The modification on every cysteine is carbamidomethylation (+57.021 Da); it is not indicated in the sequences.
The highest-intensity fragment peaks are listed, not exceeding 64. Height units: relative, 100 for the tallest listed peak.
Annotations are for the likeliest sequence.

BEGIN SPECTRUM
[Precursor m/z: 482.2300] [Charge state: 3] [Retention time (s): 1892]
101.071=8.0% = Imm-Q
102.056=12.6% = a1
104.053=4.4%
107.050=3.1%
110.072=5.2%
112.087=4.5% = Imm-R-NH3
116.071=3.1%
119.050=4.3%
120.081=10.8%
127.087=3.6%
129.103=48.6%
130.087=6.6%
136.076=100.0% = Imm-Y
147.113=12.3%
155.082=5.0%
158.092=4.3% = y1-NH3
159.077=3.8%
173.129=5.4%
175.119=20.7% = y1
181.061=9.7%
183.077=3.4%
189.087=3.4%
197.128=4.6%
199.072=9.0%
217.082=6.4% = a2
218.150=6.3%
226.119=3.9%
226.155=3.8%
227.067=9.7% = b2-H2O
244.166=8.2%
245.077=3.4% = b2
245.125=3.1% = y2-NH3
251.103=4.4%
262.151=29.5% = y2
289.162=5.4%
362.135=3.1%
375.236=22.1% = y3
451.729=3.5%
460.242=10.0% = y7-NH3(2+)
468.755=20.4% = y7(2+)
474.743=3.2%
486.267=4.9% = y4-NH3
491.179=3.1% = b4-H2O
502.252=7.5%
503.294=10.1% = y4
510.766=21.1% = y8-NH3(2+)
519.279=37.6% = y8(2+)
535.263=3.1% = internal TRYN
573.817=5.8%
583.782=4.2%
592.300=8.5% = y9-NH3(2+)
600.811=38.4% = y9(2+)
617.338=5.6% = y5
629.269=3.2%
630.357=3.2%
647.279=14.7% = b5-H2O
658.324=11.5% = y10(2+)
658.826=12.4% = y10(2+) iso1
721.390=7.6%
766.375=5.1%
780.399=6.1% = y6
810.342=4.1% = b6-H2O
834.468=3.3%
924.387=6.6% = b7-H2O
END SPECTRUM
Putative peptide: EDYTRYNQLSR
Estimated confidence: 0.90
Other contenders: -
Mods: none; Calculated monoisotopic mass: 1443.6743 Da; Error: -4.2 ppm; Matched intensity: 66%; Bond coverage: 10 of 10; From protein: U3 small nucleolar ribonucleoprotein protein IMP3 (IMP3, Q9NV31); Species: Homo sapiens

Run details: Sample origin: Homo sapiens. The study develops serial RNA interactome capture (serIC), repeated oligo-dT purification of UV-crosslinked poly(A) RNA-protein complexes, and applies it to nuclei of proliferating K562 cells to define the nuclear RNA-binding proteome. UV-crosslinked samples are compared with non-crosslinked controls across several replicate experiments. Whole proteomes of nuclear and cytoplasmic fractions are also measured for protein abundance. Cleaved with trypsin. Precursors were fragmented using HCD.